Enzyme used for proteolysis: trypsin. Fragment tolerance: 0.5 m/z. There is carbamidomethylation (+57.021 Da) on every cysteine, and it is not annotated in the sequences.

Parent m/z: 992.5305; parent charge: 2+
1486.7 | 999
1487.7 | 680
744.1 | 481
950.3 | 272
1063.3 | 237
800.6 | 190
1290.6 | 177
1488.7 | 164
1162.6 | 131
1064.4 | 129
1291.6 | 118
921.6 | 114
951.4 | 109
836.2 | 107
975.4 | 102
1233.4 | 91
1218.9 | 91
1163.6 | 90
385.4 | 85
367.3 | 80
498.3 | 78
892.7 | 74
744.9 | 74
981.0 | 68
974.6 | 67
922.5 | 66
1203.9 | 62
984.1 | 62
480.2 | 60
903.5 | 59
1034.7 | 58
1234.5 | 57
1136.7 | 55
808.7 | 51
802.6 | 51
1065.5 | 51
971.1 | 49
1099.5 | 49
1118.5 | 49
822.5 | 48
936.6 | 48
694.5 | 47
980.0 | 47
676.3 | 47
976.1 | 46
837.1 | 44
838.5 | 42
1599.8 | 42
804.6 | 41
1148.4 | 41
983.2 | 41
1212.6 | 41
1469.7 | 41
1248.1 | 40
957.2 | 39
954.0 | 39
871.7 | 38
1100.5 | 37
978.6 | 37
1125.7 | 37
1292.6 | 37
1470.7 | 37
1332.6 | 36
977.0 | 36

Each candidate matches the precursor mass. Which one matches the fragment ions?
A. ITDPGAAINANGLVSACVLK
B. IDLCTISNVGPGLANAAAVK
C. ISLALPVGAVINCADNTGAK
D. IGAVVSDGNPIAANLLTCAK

The answer is C. Match counts for b and y ions: 0 for A, 0 for B, 19 for C and 2 for D.

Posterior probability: 99%
Annotated peaks: 367.3 is b4-18, 385.4 is b4, 480.2 is b5-18, 498.3 is b5, 694.5 is b7, 744.1 is y15(2+), 800.6 is y16(2+), 804.6 is b9-18, 822.5 is b9, 836.2 is y8, 837.1 is y8 13C, 892.7 is y18(2+), 903.5 is b10-18, 921.6 is b10, 922.5 is b10 13C, 950.3 is y9, 951.4 is y9 13C, 1034.7 is b11, 1063.3 is y10, 1064.4 is y10 13C, 1162.6 is y11, 1163.6 is y11 13C, 1233.4 is y12, 1234.5 is y12 13C, 1290.6 is y13, 1291.6 is y13 13C, 1469.7 is y15-17, 1470.7 is y15-17 13C, 1486.7 is y15, 1487.7 is y15 13C, 1599.8 is y16